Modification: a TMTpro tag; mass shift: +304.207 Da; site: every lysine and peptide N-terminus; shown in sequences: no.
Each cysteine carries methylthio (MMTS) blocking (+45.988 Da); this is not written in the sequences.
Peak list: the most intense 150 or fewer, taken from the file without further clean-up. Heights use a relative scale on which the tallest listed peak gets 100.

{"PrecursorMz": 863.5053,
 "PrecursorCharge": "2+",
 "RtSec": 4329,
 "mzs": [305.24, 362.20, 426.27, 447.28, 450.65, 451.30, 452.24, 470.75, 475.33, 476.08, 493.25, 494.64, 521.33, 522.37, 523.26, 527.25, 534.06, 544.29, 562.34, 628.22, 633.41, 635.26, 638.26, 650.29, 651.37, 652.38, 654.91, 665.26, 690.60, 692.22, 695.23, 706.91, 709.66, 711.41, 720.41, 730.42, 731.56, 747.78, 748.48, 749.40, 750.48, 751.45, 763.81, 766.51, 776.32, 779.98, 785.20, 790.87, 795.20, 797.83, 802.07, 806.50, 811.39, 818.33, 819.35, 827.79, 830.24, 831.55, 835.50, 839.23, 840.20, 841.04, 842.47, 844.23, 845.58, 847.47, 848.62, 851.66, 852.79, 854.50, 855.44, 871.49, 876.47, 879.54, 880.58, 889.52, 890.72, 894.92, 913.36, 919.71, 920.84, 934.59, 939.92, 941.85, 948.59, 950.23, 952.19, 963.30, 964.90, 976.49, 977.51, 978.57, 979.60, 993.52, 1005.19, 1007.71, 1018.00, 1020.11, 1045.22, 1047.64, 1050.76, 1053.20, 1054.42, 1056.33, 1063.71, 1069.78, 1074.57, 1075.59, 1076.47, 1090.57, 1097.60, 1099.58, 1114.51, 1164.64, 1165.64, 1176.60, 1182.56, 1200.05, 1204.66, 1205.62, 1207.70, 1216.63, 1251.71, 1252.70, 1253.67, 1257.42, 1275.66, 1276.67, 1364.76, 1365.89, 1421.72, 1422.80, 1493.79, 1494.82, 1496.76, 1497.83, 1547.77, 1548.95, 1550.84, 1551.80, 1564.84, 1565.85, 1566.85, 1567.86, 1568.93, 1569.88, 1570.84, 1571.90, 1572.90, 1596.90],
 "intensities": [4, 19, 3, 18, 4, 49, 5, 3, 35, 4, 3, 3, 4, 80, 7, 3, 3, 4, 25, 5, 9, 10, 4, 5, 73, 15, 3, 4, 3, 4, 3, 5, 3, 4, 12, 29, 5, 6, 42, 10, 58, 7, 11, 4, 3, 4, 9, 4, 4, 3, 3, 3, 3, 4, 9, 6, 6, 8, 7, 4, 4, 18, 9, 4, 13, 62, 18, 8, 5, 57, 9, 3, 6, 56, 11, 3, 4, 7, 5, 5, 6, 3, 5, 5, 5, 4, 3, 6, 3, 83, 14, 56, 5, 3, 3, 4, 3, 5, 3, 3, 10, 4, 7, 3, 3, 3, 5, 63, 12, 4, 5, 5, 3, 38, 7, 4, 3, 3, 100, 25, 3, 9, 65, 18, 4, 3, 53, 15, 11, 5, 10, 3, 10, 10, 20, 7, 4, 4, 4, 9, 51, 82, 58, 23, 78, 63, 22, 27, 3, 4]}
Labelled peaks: 451.30 (y1 +K); 522.37 (y2 +A); 651.37 (y3 +E); 750.48 (y4 +V); 879.54 (y5 +E); 978.57 (y6 +V); 1164.64 (y7 +W); 1251.71 (y8 +S); 1364.76 (y9 +I); 362.20 (b1 +G); 475.33 (b2 +I); 562.34 (b3 +S); 748.48 (b4 +W); 847.47 (b5 +V); 976.49 (b6 +E); 1075.59 (b7 +V); 1204.66 (b8 +E); 1275.66 (b9 +A); 633.41 (y3-H2O); 544.29 (b3-H2O); 730.42 (b4-H2O); 447.28 (a2); 720.41 (a4); 1047.64 (a7); 854.50 (precursor-H2O++); 452.24 (y1 iso1); 523.26 (y2 iso1); 652.38 (y3 iso1); 731.56 (b4-H2O iso1); 749.40 (b4 iso1); 751.45 (y4 iso1); 848.62 (b5 iso1); 880.58 (y5 iso1); 977.51 (b6 iso1); 979.60 (y6 iso1); 1076.47 (b7 iso1); 1165.64 (y7 iso1); 1205.62 (b8 iso1); 1252.70 (y8 iso1); 1276.67 (b9 iso1); 1365.89 (y9 iso1)
Assignment: GISWVEVEAK, very high, 99%
Modifications: only the fixed ones; Molecular formula: C67[13C]14H130N14[15N]4O22; Error: +0.1 ppm; Intensity explained: 58%; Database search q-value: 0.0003; Protein: Transcription termination factor 1 (TTF1, Q15361); Position in protein: 719-728; Neutral mass: 1724.996 Da

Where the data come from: The sample originates from Homo sapiens. The sample: strain: neuroblastoma cell line expressing inducible ALK-BirA*; material: cells; extract: streptavidin pull-down of biotinylated proteins. Digestion of the proteins employed trypsin. Instrument: Orbitrap Fusion Lumos (fragmentation by CID). The fragment scans are low resolution (about ±0.5 m/z).